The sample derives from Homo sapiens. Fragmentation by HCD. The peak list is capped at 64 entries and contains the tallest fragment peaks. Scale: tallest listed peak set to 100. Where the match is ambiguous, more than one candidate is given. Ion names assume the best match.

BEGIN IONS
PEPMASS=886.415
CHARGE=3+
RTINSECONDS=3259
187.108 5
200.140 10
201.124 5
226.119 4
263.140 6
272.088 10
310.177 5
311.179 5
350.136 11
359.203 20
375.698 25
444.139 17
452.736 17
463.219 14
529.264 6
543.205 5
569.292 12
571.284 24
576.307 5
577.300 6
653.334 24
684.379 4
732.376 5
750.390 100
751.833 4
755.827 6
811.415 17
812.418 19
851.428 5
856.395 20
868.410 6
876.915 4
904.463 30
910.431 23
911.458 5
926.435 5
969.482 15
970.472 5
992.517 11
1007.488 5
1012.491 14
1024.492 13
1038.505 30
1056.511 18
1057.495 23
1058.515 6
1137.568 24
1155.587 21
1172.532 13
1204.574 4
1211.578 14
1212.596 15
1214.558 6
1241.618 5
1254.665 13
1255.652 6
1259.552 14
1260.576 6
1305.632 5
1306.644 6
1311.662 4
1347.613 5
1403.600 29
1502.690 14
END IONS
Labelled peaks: 653.334 y6, 750.390 y7, 375.698 y7²⁺, 910.431 y8, 1057.495 y9, 1172.532 y10, 1259.552 y11, 1403.600 y13, 1502.690 y14, 751.833 y14²⁺, 263.140 b2, 856.395 b7, 969.482 b8, 1056.511 b9, 1155.587 b10, 1254.665 b11, 1311.662 b12, 732.376 y7-H2O, 1038.505 b9-H2O, 1137.568 b10-H2O, 569.292 b10-H2O²⁺, 187.108 internal SV, 201.124 internal IS, 350.136 internal SDF
What it could be: {"VYLHNNN[Deamidated]ISVVGSSDFC[Carbamidomethyl]PPGHNTK": "45%", "VYLHN[Deamidated]NNISVVGSSDFC[Carbamidomethyl]PPGHNTK": "30%", "VYLHNN[Deamidated]NISVVGSSDFC[Carbamidomethyl]PPGHNTK": "25%"}
Protein's organism: Homo sapiens | Observed mass: 2656.223 Da